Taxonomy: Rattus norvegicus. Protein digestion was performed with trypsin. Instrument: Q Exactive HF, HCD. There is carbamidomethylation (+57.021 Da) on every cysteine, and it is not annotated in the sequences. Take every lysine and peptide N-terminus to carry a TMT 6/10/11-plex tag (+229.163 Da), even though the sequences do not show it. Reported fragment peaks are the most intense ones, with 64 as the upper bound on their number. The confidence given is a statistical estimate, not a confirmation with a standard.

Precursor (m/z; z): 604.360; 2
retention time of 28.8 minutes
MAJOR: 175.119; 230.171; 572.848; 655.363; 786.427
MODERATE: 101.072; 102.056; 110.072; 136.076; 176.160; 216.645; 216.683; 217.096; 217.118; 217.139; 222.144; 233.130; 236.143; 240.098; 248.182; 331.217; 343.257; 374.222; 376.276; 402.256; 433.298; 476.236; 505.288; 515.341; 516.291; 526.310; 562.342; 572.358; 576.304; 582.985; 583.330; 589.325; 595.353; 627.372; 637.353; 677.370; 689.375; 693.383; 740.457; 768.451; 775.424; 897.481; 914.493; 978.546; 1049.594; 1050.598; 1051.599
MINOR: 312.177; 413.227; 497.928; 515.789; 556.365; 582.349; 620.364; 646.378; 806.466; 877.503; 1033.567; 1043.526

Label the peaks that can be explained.
- 376.276: y1
- 433.298: y2
- 562.342: y3
- 693.383: y4
- 806.466: y5
- 877.503: y6
- 331.217: b1
- 402.256: b2
- 515.341: b3
- 646.378: b4
- 775.424: b5
- 595.353: precursor-H2O++
- 102.056: E immonium
- 230.171: tag ion

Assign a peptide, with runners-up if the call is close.
TALMEGK
Confidence: secure, 99%

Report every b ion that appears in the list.
b1, b2, b3, b4 and b5.